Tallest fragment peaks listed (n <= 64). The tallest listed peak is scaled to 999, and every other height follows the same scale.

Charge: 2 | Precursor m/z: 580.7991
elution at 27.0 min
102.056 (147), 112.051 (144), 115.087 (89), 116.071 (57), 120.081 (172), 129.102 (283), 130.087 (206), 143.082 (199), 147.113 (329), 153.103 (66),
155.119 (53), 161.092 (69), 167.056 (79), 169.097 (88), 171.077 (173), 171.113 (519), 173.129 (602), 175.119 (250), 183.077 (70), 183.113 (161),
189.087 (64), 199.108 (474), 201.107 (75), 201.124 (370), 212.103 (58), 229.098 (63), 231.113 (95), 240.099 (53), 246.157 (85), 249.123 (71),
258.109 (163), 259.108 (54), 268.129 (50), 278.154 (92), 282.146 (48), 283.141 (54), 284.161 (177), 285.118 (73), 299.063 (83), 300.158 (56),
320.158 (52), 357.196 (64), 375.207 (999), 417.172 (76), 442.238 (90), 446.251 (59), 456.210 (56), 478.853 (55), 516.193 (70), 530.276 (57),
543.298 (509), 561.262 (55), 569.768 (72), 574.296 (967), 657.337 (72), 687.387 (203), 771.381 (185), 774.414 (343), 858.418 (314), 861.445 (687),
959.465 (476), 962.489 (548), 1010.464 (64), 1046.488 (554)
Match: TPTSSLPTNSR
Chance of being right: 99%
Molecular formula: C47H81N15O19 | Theoretical neutral mass: 1159.5833 Da | Matched intensity: 33% | Bond coverage: 7 of 10 | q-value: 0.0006 | Source protein: Su(Var)2-HP2, isoform A (Su(var)2-HP2, A1Z9S6) | Location: 1626-1636 | Observed mass: 1159.584 Da
Fragment matches: a(2) at 171.113; y(1) at 175.119; b(2) at 199.108; b(3)-H2O at 282.146; b(3) at 300.158; b(5)-H2O at 456.210; y(10)++ at 530.276; y(5) at 574.296; y(6) at 687.387; y(7) at 774.414; y(8) at 861.445; y(9) at 962.489
Apparently also in the isolation window: ISTSNNPAPMK, 2+, precursor 580.29. Ions: y(1) at 147.113; b(2) at 201.124; y(2) at 278.154; y(3) at 375.207; y(5) at 543.298; y(6) at 657.337; y(7) at 771.381; y(8) at 858.418; y(9) at 959.465

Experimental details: Organism of origin: Drosophila melanogaster. Digested with trypsin. Instrument: Q Exactive, HCD.